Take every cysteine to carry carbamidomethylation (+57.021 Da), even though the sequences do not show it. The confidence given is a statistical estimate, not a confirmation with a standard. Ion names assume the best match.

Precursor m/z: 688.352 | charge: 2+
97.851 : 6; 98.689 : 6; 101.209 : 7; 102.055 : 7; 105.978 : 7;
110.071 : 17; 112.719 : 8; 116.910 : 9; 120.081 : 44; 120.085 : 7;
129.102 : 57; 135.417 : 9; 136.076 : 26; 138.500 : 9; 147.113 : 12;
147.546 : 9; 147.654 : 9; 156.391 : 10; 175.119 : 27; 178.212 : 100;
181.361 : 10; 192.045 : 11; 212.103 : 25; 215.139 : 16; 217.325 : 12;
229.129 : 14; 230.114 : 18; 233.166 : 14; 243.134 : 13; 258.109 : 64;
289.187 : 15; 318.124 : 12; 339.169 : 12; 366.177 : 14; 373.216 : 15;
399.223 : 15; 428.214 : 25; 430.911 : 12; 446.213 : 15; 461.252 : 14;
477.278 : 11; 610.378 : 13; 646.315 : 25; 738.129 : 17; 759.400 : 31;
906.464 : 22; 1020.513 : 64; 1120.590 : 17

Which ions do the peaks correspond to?
175.119 (y(1) +R) | 646.315 (y(5)) | 759.400 (y(6) +L) | 906.464 (y(7) +F) | 1020.513 (y(8) +N) | 102.055 (E immonium) | 120.081 (F immonium)

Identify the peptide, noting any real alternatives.
(ac)-DVVNFLDNLER
Reliability: probable

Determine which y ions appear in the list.
y1, y5, y6, y7 and y8.